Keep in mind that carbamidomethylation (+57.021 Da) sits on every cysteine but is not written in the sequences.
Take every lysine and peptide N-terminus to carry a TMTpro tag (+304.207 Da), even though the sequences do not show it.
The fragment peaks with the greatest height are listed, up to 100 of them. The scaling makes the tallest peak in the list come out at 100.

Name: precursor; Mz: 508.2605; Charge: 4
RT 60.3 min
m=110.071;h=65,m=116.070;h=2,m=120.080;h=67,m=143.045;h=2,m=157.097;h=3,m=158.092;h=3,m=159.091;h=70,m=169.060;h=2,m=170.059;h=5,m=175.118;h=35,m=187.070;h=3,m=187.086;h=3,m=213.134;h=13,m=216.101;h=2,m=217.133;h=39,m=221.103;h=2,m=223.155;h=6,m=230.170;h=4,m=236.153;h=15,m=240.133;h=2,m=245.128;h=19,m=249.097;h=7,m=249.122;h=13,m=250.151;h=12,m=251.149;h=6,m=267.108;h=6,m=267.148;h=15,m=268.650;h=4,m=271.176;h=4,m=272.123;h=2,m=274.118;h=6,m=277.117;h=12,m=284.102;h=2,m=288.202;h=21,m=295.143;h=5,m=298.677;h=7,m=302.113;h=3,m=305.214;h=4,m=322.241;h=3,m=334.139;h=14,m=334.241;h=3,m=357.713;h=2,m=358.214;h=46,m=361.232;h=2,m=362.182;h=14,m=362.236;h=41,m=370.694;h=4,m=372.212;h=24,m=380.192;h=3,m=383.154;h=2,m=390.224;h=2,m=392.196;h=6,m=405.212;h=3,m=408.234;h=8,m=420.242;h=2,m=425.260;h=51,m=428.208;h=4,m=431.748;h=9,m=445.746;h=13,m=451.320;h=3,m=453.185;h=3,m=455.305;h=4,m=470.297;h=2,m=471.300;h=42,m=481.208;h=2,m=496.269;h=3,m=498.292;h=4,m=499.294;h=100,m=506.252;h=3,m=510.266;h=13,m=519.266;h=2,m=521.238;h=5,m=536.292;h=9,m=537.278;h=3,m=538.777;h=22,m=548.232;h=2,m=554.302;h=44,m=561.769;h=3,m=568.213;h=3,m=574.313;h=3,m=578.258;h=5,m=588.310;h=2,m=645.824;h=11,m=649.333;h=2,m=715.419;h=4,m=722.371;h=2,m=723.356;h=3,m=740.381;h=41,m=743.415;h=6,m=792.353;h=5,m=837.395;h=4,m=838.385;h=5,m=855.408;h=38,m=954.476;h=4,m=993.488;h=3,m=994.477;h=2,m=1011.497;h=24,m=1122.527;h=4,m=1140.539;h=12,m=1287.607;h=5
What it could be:
1. GHPFFEGVDWEHIR, 0.99
Elemental formula: C89[13C]7H133N23[15N]2O24
Share of listed intensity explained: 88%
Bond coverage: 13 of 13
Taxon: Homo sapiens
Fragment assignments: Imm-H at 110.071 | Imm-F at 120.080 | int. GV at 157.097 | y1-NH3 at 158.092 | Imm-W at 159.091 | int. EG-H2O at 169.060 | y1 at 175.118 | int. EG at 187.070 | y3^2 at 213.134 | int. PF-CO at 217.133 | int. HI-CO at 223.155 | int. PF at 245.128 | int. EH-H2O at 249.097 | int. FE-CO at 249.122 | b2^2 at 250.151 | int. HI at 251.149 | int. EH at 267.108 | int. FF-CO at 267.148 | y4-H2O^2 at 268.650 | y2-NH3 at 271.176 | int. GVD at 272.123 | int. DW-CO at 274.118 | int. FE at 277.117 | y2 at 288.202 | int. FF at 295.143 | b3^2 at 298.677 | int. DW at 302.113 | whole tag at 305.214 | int. FEG at 334.139 | a1 at 334.241 | y5-NH3^2 at 362.182 | b1 at 362.236 | y5^2 at 370.694 | b4^2 at 372.212 | int. EHI at 380.192 | int. PFF at 392.196 | y3-NH3 at 408.234 | y3 at 425.260 | y6^2 at 428.208 | b5^2 at 445.746 | int. WEH at 453.185 | a2 at 471.300 | int. FFEG at 481.208 | b2 at 499.294 | y8^2 at 506.252 | b6^2 at 510.266 | int. PFFE at 521.238 | y4-H2O at 536.292 | y4-NH3 at 537.278 | b7^2 at 538.777 | y4 at 554.302 | y9-H2O^2 at 561.769 | int. DWEH at 568.213 | int. PFFEG at 578.258 | b8^2 at 588.310 | b9^2 at 645.824 | a4 at 715.419 | y5-H2O at 722.371 | y5-NH3 at 723.356 | y5 at 740.381 | b4 at 743.415 | y6-H2O at 837.395 | y6-NH3 at 838.385 | y6 at 855.408 | y7 at 954.476 | y8-H2O at 993.488 | y8-NH3 at 994.477 | y8 at 1011.497 | y9-H2O at 1122.527 | y9 at 1140.539 | y10 at 1287.607

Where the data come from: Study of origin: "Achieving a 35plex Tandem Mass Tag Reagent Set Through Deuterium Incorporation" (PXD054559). The origin of the sample is Homo sapiens. Recorded for this sample: material: cells. Digestion enzyme: trypsin. Frag. method: HCD.